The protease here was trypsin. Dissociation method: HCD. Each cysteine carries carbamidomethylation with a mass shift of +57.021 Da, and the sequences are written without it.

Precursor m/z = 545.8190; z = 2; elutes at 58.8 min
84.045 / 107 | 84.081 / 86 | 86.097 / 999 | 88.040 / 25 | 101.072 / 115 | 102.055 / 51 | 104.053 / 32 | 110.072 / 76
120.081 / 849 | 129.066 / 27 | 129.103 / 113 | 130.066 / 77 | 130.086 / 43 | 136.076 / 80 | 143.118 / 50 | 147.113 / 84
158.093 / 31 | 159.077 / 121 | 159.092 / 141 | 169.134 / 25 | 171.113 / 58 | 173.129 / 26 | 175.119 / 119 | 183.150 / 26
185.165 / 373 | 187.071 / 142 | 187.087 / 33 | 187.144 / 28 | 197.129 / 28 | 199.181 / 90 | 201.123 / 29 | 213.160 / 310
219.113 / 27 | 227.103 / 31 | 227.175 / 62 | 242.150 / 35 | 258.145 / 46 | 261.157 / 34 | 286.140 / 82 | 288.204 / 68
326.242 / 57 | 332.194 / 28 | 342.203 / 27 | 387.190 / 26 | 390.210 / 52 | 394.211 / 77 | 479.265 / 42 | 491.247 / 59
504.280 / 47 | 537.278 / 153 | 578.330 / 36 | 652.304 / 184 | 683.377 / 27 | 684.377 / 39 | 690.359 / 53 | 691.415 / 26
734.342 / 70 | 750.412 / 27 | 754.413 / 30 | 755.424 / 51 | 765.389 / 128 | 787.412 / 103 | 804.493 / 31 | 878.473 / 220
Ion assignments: 86.097 (L/I immonium); 120.081 (F immonium); 185.165 (a2); 213.160 (b2); 878.473 (y8); 652.304 (y6); 537.278 (y5); 765.389 (y7); 159.077 (int. AS); 175.119 (y1); 101.072 (int. GA-CO); 199.181 (int. LL-CO); 227.175 (int. LL); 326.242 (b3); 390.210 (y4); 158.093 (y1-NH3); 342.203 (int. LLD); 129.066 (int. GA); 88.040 (D immonium)
Putative IDs:
  LVLLDFGASR (0.99)
Formula: C50H83N13O14 | Monoisotopic mass: 1089.6182 Da | Share of listed intensity explained: 62% | Bond coverage: 6 of 9 | Precursor neutral mass: 1089.623 Da